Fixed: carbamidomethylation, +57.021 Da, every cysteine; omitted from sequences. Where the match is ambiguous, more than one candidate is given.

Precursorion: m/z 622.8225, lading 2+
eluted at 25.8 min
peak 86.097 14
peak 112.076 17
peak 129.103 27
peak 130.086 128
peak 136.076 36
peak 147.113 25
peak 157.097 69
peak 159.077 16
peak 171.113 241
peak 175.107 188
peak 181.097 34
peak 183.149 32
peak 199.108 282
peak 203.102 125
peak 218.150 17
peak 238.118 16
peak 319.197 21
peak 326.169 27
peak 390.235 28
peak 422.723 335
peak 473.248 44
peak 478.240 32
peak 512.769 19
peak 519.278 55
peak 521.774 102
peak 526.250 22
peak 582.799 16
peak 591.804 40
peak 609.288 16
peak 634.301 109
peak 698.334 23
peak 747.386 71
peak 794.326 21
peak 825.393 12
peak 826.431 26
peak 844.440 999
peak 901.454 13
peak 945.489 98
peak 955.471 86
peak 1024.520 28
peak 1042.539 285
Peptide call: TTPTPLDEATAK - 99%
Mods: none
Chemical formula: C53H89N13O21
Share of listed intensity explained: 88%
Species: Sordaria macrospora
Precursor neutral mass: 1243.630 Da
Identified fragments: 147.113 -> y1, 218.150 -> y2, 319.197 -> y3, 390.235 -> y4, 519.278 -> y5, 634.301 -> y6, 747.386 -> y7, 844.440 -> y8, 422.723 -> y8 2+, 945.489 -> y9, 473.248 -> y9 2+, 1042.539 -> y10, 521.774 -> y10 2+, 203.102 -> b2, 129.103 -> y1-H2O, 130.086 -> y1-NH3, 826.431 -> y8-H2O, 1024.520 -> y10-H2O, 512.769 -> y10-H2O 2+, 175.107 -> a2, 171.113 -> int(TP-CO), 181.097 -> int(TP-H2O), 199.108 -> int(TP), 326.169 -> int(PLD), 526.250 -> int(PLDEA), 86.097 -> Imm-L/I

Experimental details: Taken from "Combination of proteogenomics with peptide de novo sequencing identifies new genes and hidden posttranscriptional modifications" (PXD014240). The analysed material came from Sordaria macrospora. Sample conditions: strain: R19027 (wild type); genotype: wild type; genome: PRJNA391581; material: mycelium; time: 7 days; medium: BMM liquid medium; method: trypsin digestion, pH 8. The sample was digested using trypsin.